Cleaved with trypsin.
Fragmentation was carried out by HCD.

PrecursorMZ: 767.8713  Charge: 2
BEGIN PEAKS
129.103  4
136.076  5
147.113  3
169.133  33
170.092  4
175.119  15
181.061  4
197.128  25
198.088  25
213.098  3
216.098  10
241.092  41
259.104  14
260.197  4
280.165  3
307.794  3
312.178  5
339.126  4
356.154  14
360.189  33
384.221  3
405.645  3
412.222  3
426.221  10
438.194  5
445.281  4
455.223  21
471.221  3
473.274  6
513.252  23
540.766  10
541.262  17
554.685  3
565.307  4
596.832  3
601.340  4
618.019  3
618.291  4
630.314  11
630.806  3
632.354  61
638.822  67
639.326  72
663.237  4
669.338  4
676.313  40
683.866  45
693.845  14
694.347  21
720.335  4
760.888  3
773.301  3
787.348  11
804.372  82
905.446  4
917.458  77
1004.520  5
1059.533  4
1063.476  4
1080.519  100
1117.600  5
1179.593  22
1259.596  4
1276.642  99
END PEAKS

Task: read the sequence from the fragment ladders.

Precursor record: m/z 767.8713 | charge 2+ | neutral mass 1533.728 Da.

y series, read from the C-terminus, starting from water plus a proton (19.018):
y1 175.119: +156.101 = R
y2 312.178: +137.059 = H
y3 426.221: +114.043 = N
y4 513.252: +87.031 = S
y5 676.313: +163.061 = Y
y6 804.372: +128.059 = Q
y7 917.458: +113.086 = L/I
y8 1080.519: +163.061 = Y
y9 1179.593: +99.074 = V
y10 1276.642: +97.049 = P
From the last y ion up to MH+: 258.09 = a gap consistent with E + E

Reading from the N-terminal end, the b series starts at a proton (1.007):
b2 259.104: +258.097 = a gap consistent with E + E
b3 356.154: +97.050 = P
b4 455.223: +99.069 = V
b5 618.291: +163.068 = Y

That gives [258.097 Da]PVYLQYSNHR; these steps do not settle the rest. L stands for leucine or isoleucine, which have the same mass.

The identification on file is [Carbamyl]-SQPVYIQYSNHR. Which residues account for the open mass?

258.097 = [Carbamyl]-SQ (calculated 258.096)
Peptide mass: 1533.732 Da (calculated).

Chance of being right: 0.99
Fragment matches: 136.076 immonium Y; 169.133 int PV-CO; 175.119 y1; 197.128 int PV; 241.092 b2-H2O; 259.104 b2; 312.178 y2; 339.126 b3-NH3; 356.154 b3; 360.189 int PVY; 426.221 y3; 438.194 b4-NH3; 455.223 b4; 473.274 int PVYI; 513.252 y4; 540.766 y8 2+; 618.291 b5; 630.314 y10-NH3 2+; 638.822 y10 2+; 639.326 y10 2+ iso1; 676.313 y5; 693.845 y11-H2O 2+; 694.347 y11-NH3 2+; 787.348 y6-NH3; 804.372 y6; 917.458 y7; 1080.519 y8; 1179.593 y9; 1259.596 y10-NH3; 1276.642 y10